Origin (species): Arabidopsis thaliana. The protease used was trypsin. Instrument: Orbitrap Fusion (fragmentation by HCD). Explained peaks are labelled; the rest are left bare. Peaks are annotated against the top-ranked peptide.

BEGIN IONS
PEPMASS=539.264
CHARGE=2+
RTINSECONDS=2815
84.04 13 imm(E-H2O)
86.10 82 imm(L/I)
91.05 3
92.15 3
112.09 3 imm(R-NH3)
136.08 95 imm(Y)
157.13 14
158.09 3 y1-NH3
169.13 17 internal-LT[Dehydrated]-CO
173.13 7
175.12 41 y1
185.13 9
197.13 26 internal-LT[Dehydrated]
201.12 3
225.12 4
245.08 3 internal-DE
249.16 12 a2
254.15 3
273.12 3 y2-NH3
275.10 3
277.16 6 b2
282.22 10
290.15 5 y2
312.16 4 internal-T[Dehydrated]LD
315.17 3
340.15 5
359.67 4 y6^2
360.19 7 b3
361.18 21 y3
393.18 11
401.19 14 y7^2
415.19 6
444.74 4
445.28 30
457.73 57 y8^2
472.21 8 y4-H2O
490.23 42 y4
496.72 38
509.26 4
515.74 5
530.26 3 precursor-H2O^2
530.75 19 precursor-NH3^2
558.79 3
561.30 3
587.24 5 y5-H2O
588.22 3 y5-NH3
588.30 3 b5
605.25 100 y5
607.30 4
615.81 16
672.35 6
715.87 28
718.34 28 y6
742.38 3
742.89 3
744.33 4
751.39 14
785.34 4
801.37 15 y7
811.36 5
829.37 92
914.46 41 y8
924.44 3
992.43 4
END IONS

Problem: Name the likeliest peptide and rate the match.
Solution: YLT[Dehydrated]LDEADR - very likely

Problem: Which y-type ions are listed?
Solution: y1, y2, y3, y4, y5, y6, y7 and y8.

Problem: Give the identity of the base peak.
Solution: The peak at m/z 605.25 is y5: the last 5 residues (DEADR), charge 1+.

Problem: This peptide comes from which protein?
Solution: DEAD-box ATP-dependent RNA helicase 35 (RH35, Q9LU46), residues 305 to 313.

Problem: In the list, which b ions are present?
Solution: b2, b3 and b5.